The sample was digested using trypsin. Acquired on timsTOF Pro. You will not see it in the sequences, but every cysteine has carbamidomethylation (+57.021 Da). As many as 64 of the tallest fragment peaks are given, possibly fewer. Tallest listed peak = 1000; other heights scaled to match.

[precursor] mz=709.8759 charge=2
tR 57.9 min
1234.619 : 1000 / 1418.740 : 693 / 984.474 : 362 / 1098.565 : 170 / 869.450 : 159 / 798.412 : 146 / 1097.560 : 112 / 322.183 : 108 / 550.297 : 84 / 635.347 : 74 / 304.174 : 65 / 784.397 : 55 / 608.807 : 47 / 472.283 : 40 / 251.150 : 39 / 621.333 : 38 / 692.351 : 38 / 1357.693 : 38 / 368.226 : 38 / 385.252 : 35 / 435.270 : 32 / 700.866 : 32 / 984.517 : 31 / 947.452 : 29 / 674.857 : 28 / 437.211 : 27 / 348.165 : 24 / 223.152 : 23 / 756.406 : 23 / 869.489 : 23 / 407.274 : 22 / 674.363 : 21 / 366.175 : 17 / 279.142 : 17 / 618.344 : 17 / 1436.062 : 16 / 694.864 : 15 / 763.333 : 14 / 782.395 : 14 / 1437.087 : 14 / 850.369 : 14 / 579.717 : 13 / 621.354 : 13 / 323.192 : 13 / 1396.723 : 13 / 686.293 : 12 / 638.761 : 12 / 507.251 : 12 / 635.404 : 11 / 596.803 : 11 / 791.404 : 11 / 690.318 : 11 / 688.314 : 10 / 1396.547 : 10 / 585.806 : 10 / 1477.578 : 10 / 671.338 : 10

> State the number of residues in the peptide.
A total of 12 residues.

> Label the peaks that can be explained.
385.252 (y(3) +PLR), 472.283 (y(4) +S), 635.347 (y(5) +Y), 798.412 (y(6) +Y), 869.450 (y(7) +A), 984.474 (y(8) +D), 1097.560 (y(9) +L), 1234.619 (y(10) +H), 322.183 (b(3) +AIH), 435.270 (b(4) +L), 550.297 (b(5) +D), 621.333 (b(6) +A), 784.397 (b(7) +Y), 947.452 (b(8) +Y), 368.226 (y(3)-NH3), 608.807 (y(10)-H2O^2), 304.174 (b(3)-H2O), 407.274 (a(4)), 756.406 (a(7)), 700.866 (parent-H2O^2), 1418.740 (parent), 251.150 (int. IH), 366.175 (int. HLD), 437.211 (int. HLDA)

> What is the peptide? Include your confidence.
AIHLDAYYSPLR
Posterior probability: 99%

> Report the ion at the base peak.
The ion y(10) gives the peak at m/z 1234.619; it corresponds to the last 10 residues (HLDAYYSPLR), charge 1+.

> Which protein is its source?
Vitellogenin (LOC100136426, A0A1S3P927, Salmo salar), residues 630 to 641 (other genes whose proteins hold it: 1).